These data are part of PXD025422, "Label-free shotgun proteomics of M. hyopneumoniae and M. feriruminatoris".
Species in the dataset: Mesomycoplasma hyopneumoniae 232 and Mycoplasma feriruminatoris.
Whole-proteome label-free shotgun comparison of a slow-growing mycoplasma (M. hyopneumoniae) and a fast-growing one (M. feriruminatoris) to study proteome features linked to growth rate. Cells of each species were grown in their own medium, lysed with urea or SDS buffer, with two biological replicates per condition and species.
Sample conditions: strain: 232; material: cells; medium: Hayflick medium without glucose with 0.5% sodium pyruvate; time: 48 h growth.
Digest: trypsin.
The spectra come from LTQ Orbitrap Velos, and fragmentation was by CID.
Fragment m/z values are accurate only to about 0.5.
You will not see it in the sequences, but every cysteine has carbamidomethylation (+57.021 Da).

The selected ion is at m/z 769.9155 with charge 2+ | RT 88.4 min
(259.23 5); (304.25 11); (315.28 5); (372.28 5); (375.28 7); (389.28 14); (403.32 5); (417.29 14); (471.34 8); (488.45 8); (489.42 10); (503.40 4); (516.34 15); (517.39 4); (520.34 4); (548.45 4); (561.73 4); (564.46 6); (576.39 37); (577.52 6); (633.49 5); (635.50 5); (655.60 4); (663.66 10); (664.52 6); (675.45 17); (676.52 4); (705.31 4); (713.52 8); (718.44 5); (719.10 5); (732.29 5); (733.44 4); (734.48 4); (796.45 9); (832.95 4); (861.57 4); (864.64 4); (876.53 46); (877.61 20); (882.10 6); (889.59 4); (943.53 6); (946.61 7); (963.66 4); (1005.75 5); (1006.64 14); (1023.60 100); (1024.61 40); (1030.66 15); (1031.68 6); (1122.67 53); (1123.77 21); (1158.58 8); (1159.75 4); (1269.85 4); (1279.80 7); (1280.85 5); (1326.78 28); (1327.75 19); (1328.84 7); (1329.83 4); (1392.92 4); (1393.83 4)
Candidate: LVGFVFNSVSNDIK
Confidence in the match: near certain, 99%
Theoretical neutral mass: 1537.8140 Da | Error: +1.6 ppm | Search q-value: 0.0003 | Source protein: Transmembrane protein (mhp404, Q600Q1) | Protein positions: 443-456 | Organism: Mesomycoplasma hyopneumoniae | Precursor neutral mass: 1537.816 Da | Residues the ladder does not order: N7-S8
Fragment matches: 375.28 [y3], 389.28 [a4], 417.29 [b4], 471.34 [y4-H2O], 488.45 [a5], 489.42 [y4], 516.34 [b5], 517.39 [b5 13C], 576.39 [y5], 577.52 [y5 13C], 663.66 [b6 or y12++], 675.45 [y6], 676.52 [y6 13C], 713.52 [y13++], 864.64 [b8], 876.53 [y8], 877.61 [y8 13C], 946.61 [b9-NH3], 963.66 [b9], 1006.64 [y9-NH3], 1023.60 [y9], 1024.61 [y9 13C], 1122.67 [y10], 1123.77 [y10 13C], 1269.85 [y11], 1279.80 [b12], 1280.85 [b12 13C], 1326.78 [y12], 1327.75 [y12 13C], 1392.92 [b13], 1393.83 [b13 13C]